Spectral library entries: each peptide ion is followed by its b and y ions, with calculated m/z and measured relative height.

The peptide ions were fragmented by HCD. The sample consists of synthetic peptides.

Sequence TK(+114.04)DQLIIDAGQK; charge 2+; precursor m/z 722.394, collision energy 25
147.113 9 y1
332.193 12 y3
344.193 39 b2
403.230 34 y4
459.220 19 b3
518.257 37 y5
587.278 9 b4
631.341 47 y6
671.870 18 y11++
700.362 24 b5
744.425 43 y7
813.446 27 b6
857.509 26 y8
926.531 18 b7
985.568 22 y9
1041.557 14 b8
1100.595 100 y10
1112.595 9 b9
1297.675 5 b11

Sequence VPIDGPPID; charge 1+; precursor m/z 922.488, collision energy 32
197.128 8 b2
344.182 16 y3
425.239 10 b4
441.234 100 y4
482.261 7 b5
498.256 14 y5
579.314 9 b6
789.451 8 b8
823.420 20 y8

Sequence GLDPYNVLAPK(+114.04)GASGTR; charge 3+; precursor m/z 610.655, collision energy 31
171.113 25 b2
175.119 3 y1
286.140 13 b3
333.188 4 y3
395.712 3 y7++
420.220 5 y4
444.238 100 y8++
479.757 20 y9++
491.257 4 y5
536.299 4 y10++
548.279 23 y6
585.833 2 y11++
642.855 3 y12++
660.299 2 b6
724.386 3 y13++
759.367 3 b7
772.913 23 y14++
790.417 5 y7
830.426 7 y15++
887.469 49 y8
958.506 29 y9
1071.591 20 y10
1170.659 5 y11
1284.702 4 y12

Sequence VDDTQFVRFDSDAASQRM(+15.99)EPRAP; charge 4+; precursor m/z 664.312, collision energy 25
116.071 2 y1
187.108 17 y2
215.103 29 b2
330.130 8 b3
431.177 5 b4
440.262 5 y4
481.241 2 b8++
544.269 1 y9++
559.236 2 b5
579.788 2 y10++
612.288 2 b10++
615.306 8 y11++
617.292 17 y16+++
650.315 13 y17+++
655.804 7 b11++
672.820 4 y12++
699.337 29 y18+++
706.304 2 b6
716.340 10 y6
742.024 25 y19+++
773.849 2 y14++
775.706 23 y20+++
805.373 1 b7
814.049 98 y21+++
847.059 7 b22+++
847.384 8 y15++
852.391 100 y22+++

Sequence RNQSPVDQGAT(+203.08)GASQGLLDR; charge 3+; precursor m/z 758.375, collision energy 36
175.119 54 y1
290.146 4 y2
399.210 10 b3
403.230 4 y3
463.228 3 b8++
486.242 15 b4
491.739 4 b9++
527.257 2 b10++
573.336 14 y5
682.363 17 b6
701.394 5 y6
788.426 21 y7
797.390 100 b7
859.463 8 y8
916.485 24 y9
925.449 9 b8
982.470 4 b9
1053.507 11 b10

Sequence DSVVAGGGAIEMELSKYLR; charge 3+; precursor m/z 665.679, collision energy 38
175.119 40 y1
203.066 42 b2
288.203 12 y2
302.135 57 b3
401.203 17 b4
451.266 23 y3
454.764 2 y7++
472.240 3 b5
520.284 8 y8++
579.361 18 y4
584.805 13 y9++
641.347 15 y10++
666.393 58 y5
676.866 8 y11++
705.376 5 y12++
733.887 8 y13++
762.398 22 y14++
779.477 52 y6
797.917 20 y15++
847.451 5 y16++
908.520 53 y7
1039.560 77 y8
1168.603 100 y9
1281.687 30 y10
1352.724 3 y11
1409.746 2 y12

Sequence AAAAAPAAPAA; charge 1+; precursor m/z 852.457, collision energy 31
214.119 25 b3
258.145 90 y3
285.156 66 b4
329.182 21 y4
356.193 61 b5
453.246 63 b6
497.272 100 y6
524.283 100 b7
568.309 11 y7
595.320 42 b8

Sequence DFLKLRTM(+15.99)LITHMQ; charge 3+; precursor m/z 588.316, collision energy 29
147.076 100 y1
263.103 41 b2
278.117 39 y2
376.187 6 b3
387.237 4 b6++
415.176 3 y3
511.279 2 b8++
516.224 6 y4
567.821 3 b9++
573.792 10 y9++
617.366 3 b5
624.363 3 b10++
629.308 4 y5
630.334 49 y10++
674.886 10 b11++
694.381 67 y11++
742.392 8 y6
743.416 51 b12++
750.923 50 y12++
808.936 23 b13++

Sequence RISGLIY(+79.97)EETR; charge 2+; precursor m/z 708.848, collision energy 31
175.119 43 y1
270.192 23 b2
276.167 100 y2
357.224 13 b3
405.209 19 y3
414.246 6 b4
527.330 12 b5
534.252 4 y4
640.414 22 b6
777.281 8 y5
883.444 9 b7
890.366 11 y6
1003.450 8 y7
1012.486 21 b8
1060.471 25 y8
1141.529 62 b9
1147.503 27 y9
1242.577 9 b10
1260.587 13 y10

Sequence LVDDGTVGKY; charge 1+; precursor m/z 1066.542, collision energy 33
213.160 34 b2
310.176 54 y2
328.187 27 b3
367.198 100 y3
443.214 21 b4
466.266 68 y4
500.235 15 b5
567.314 24 y5
601.283 82 b6
624.335 87 y6
700.351 15 b7
739.362 63 y7
757.373 11 b8
854.389 45 y8
885.468 18 b9
953.457 7 y9

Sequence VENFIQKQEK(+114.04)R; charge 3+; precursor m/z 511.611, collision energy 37
175.119 20 y1
229.118 34 b2
343.161 9 b3
401.730 9 y5++
417.257 39 y2
522.301 17 y7++
546.299 29 y3
595.836 20 y8++
652.857 14 y9++
674.358 71 y4
717.378 13 y10++
802.453 62 y5
930.512 100 y6
1043.596 42 y7

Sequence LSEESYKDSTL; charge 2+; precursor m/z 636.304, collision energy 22
132.102 45 y1
201.123 62 b2
233.150 36 y2
320.182 4 y3
330.166 20 b3
407.203 2 y7++
435.209 6 y4
459.209 43 b4
471.724 2 y8++
476.717 1 b8++
520.233 6 b9++
536.246 45 y9++
546.241 17 b5
563.304 44 y5
570.756 51 b10++
579.762 32 y10++
709.304 18 b6
726.367 55 y6
813.399 100 y7
837.399 8 b7
942.441 73 y8
952.426 10 b8
1039.458 34 b9
1071.484 74 y9
1140.505 51 b10
1158.516 57 y10